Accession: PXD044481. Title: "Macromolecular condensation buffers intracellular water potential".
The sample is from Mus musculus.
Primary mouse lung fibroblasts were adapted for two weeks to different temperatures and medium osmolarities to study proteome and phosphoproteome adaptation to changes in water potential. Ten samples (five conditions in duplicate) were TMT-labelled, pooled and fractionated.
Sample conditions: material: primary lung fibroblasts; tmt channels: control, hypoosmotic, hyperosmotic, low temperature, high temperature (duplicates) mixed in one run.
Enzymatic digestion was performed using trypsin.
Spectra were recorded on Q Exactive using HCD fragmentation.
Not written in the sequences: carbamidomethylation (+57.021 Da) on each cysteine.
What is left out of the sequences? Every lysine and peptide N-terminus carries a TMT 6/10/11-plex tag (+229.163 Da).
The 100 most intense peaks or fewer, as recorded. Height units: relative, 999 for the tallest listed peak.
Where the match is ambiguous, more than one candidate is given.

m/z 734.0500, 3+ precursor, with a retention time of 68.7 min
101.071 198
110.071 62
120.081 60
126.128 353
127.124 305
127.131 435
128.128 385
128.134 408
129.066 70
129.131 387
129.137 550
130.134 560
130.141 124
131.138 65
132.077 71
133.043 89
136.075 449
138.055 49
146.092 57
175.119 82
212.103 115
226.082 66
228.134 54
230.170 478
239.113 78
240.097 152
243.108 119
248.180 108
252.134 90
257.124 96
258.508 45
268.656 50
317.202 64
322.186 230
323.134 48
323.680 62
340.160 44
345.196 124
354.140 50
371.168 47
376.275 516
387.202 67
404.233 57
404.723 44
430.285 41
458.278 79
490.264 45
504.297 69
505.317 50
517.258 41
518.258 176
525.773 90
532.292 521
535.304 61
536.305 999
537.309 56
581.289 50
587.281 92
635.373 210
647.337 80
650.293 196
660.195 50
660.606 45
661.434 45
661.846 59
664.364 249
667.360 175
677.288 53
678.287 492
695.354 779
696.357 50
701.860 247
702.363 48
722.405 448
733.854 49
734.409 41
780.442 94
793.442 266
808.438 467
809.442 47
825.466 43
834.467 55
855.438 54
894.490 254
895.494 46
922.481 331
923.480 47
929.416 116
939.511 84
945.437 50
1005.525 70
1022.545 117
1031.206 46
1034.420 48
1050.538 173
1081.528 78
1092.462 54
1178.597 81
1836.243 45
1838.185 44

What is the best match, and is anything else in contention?
SSQYLNQQQTASVCK
Confidence in the match: 0.99

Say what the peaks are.
101.071 Imm-Q, 126.128 reporter, 127.124 reporter, 127.131 reporter, 128.128 reporter, 128.134 reporter, 129.131 reporter, 129.137 reporter, 130.134 reporter, 130.141 reporter, 131.138 reporter, 133.043 Imm-C(cam), 136.075 Imm-Y, 228.134 int. LN, 230.170 tag ion, 243.108 int. NQ, 257.124 int. QQ, 268.656 y2^2, 317.202 b1, 371.168 int. NQQ, 376.275 y1, 404.233 b2, 504.297 a3, 532.292 b3, 536.305 y2, 537.309 y2 isotope, 635.373 y3, 667.360 a4, 695.354 b4, 696.357 b4 isotope, 722.405 y4, 780.442 a5, 793.442 y5, 808.438 b5, 809.442 b5 isotope, 894.490 y6, 895.494 y6 isotope, 922.481 b6, 923.480 b6 isotope, 1005.525 y7-17, 1022.545 y7, 1050.538 b7, 1178.597 b8

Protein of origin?
Poly(ADP-ribose) glycohydrolase (Parg, O88622), residues 140 to 154.